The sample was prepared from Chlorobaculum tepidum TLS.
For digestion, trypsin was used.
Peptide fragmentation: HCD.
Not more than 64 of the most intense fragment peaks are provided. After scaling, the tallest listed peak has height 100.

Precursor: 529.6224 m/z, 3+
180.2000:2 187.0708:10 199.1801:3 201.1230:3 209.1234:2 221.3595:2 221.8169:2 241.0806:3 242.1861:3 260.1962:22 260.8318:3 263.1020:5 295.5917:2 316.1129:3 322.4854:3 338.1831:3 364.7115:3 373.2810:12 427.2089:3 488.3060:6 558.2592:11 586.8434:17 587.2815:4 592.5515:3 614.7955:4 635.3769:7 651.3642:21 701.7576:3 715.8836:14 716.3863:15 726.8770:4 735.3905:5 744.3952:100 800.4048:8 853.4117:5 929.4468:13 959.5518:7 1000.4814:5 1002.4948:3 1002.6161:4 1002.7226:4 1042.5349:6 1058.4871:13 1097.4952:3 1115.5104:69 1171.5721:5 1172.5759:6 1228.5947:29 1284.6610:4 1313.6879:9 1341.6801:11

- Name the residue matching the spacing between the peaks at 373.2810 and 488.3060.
  Observed 115.0250, residue mass 115.0269, matched to aspartate (D).

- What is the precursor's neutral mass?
  1585.845 Da; that is (m/z − 1.00728) times 3.

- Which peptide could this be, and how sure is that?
  VGEEGRPNIFDIIK, 99%

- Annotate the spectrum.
  GE internal: 187.07
y2-H2O: 242.19
y2: 260.20
FD internal: 263.10
GEE internal: 316.11
y3: 373.28
y4: 488.31
y10++: 586.84
PNIFD internal: 587.28
y5: 635.38
y11++: 651.36
y12++: 715.88
y12++ 13C: 716.39
y13-H2O++: 735.39
y13++: 744.40
y8: 959.55